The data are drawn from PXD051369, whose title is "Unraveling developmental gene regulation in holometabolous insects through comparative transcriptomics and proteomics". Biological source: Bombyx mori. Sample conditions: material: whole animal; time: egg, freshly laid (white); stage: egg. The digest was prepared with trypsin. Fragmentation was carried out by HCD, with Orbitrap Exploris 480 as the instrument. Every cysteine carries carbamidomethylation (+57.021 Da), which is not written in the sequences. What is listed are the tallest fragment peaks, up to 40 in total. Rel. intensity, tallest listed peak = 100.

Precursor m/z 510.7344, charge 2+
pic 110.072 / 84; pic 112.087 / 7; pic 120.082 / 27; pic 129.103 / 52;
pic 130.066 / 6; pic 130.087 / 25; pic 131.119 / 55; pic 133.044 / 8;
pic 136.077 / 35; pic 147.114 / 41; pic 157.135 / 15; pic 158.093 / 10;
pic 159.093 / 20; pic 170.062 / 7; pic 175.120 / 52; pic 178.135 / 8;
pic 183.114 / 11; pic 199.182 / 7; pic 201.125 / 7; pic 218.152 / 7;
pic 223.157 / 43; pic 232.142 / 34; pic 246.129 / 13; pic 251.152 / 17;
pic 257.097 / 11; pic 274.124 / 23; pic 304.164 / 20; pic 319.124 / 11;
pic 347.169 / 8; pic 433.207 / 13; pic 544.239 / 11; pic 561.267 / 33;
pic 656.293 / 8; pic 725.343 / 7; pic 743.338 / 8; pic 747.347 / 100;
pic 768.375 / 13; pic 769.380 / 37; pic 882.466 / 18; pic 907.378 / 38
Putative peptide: LCWQEER
ID confidence: 0.99
Modifications: only the fixed ones; Error: +4.7 ppm; Explained intensity: 37%; Cleavages seen: 6 of 6; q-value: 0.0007; Protein: Nodal modulator 1 (A0A8R2LWA9); Stretches of unproven order: none
Explained peaks: 747.35 y5+, 175.12 y1+, 907.38 y6+, 561.27 y4+, 274.12 b2+, 304.16 y2+, 159.09 W immonium, 433.21 y3+, 246.13 a2+, 544.24 y4-NH3+, 158.09 y1-NH3+, 133.04 C(cam) immonium, 112.09 R-NH3 immonium